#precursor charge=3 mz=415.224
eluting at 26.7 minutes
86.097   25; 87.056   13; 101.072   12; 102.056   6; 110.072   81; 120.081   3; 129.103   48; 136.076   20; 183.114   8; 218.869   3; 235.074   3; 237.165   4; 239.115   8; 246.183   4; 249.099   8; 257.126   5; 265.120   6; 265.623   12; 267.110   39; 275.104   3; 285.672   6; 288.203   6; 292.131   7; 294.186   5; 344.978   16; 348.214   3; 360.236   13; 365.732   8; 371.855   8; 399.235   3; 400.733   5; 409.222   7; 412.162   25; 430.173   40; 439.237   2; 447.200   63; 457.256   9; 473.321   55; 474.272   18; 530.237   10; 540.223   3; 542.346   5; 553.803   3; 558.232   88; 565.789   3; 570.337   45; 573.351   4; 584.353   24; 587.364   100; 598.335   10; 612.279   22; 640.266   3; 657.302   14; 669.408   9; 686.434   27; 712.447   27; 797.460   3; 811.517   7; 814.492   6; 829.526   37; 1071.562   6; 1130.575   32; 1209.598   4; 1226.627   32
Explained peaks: 288.203 [y2], 473.321 [y4], 237.165 [y4(2+)], 587.364 [y5], 294.186 [y5(2+)], 686.434 [y6], 814.492 [y7], 553.803 [y9(2+)], 267.110 [b2], 430.173 [b3], 558.232 [b4], 657.302 [b5], 570.337 [y5-17], 285.672 [y5-17(2+)], 669.408 [y6-17], 797.460 [y7-17], 399.235 [y7-17(2+)], 249.099 [b2-18], 412.162 [b3-18], 540.223 [b4-18], 239.115 [a2], 530.237 [a4], 409.222 [prec-18(3+)], 292.131 [int YQ], 86.097 [immonium L/I], 87.056 [immonium N], 101.072 [immonium Q], 102.056 [immonium E], 110.072 [immonium H], 136.076 [immonium Y]
Matches:
1) HEYQVNGKRI 0.99
Modifications: none
Molecular formula: C54H86N18O16
Theoretical neutral mass: 1242.6469 Da
Share of listed intensity explained: 60%
Bonds covered: 7 of 9
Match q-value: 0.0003

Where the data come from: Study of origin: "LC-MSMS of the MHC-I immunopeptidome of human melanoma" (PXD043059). Species of origin: Homo sapiens. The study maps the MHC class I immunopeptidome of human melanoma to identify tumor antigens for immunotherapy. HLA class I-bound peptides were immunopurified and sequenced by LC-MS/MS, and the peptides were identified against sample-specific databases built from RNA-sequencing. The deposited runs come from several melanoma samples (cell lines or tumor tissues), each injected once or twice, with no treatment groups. Digestion enzyme: none used. Tandem mass spectra were obtained on orbitrap.